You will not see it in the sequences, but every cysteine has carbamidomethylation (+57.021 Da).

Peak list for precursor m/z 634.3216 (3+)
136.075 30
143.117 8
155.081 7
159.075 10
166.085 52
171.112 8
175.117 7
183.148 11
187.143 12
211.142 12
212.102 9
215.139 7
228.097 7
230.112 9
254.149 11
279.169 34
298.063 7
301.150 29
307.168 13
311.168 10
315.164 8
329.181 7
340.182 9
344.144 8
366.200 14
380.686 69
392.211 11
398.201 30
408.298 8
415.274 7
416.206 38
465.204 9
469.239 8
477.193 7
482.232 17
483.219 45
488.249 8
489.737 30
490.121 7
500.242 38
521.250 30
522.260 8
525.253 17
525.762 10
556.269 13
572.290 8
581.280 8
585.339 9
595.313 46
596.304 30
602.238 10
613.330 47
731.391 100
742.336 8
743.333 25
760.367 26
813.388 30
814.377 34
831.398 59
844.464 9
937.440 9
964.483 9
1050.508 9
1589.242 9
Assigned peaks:
166.085: y1
279.169: y2
301.150: b3
500.242: b5
613.330: b6
760.367: b7
831.398: b8
482.232: b5-H2O
483.219: b5-NH3
595.313: b6-H2O
596.304: b6-NH3
743.333: b7-NH3
813.388: b8-H2O
814.377: b8-NH3
143.117: int(GL-CO)
159.075: int(AS)
171.112: int(GL)
187.143: int(TI-CO)
212.102: int(TQ-H2O)
215.139: int(TI)
230.112: int(TQ)
315.164: int(SGLG)
329.181: int(ASGL)
Shortlist: {"QATQALM[Oxidation]AFASASGLGTIF": 0.90}
Mods: oxidation on M7 | Error: +1.5 ppm | Explained intensity: 48% | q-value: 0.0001 | From protein: MICOS complex subunit MIC60 (MEDL_49631, A0A8S3TUH2) | Position in protein: 686-704 | Taxon: Mytilus edulis | Neutral mass: 1899.943 Da | Order not fixed by the main ion series: Q1-T3, Q4-A5, F9-T17

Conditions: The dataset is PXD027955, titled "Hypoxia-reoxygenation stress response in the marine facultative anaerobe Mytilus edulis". Species: Mytilus edulis. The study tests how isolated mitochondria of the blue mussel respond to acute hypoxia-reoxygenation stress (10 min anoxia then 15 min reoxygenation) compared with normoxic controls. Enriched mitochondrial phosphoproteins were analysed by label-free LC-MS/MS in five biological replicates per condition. Proteins were proteolysed with trypsin. MS used: Q Exactive.